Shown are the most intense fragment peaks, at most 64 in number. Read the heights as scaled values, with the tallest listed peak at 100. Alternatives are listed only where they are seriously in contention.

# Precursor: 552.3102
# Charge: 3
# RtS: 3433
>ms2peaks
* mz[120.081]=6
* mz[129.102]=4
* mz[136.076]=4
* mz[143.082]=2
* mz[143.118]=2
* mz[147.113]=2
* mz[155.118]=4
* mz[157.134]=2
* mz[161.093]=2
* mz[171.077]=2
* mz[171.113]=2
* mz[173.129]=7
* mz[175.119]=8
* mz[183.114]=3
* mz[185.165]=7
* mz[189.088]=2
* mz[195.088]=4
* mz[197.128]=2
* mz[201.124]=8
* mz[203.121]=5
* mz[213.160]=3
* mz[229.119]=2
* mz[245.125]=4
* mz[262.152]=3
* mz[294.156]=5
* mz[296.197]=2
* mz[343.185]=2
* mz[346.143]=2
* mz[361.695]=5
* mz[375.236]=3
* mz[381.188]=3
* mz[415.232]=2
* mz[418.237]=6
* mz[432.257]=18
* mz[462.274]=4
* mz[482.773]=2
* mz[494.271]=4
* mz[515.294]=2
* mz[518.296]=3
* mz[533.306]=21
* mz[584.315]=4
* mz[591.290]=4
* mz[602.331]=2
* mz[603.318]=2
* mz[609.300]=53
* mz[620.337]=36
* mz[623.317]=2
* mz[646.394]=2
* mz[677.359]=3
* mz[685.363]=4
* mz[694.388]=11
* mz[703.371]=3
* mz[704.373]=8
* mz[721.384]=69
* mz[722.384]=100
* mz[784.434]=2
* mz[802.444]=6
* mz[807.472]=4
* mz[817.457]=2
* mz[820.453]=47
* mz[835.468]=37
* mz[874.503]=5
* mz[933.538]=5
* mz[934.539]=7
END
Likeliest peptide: HGVSLDIIVTSTGLSR
Assignment confidence: very strong, 99%
Other candidates: nothing close
PTMs: none | Bond coverage: 14 of 15 | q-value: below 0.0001 | Neutral mass: 1653.909 Da | Order taken from the database: H1-G2
Fragment annotation:
143.12  internal GL-CO
161.09  internal TS-CO
171.08  internal TS-H2O
171.11  internal GL
173.13  internal SL-CO
175.12  y1
183.11  internal SL-H2O
185.17  internal IV-CO
189.09  internal TS
195.09  b2
201.12  internal SL
213.16  internal IV
229.12  internal LD
245.13  y2-NH3
262.15  y2
294.16  b3
361.70  b7++
375.24  y3
381.19  b4
415.23  y4-NH3
418.24  b8++
432.26  y4
494.27  b5
515.29  y5-H2O
518.30  b10++
533.31  y5
591.29  b6-H2O
602.33  y6-H2O
609.30  b6
620.34  y6
694.39  a7
703.37  y7-H2O
704.37  b7-H2O
721.38  y7
722.38  b7
802.44  y8-H2O
807.47  a8
817.46  b8-H2O
820.45  y8
835.47  b8
933.54  y9
934.54  b9

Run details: The sample under study is from Photorhabdus laumondii. Digest: trypsin. Which instrument? Q Exactive.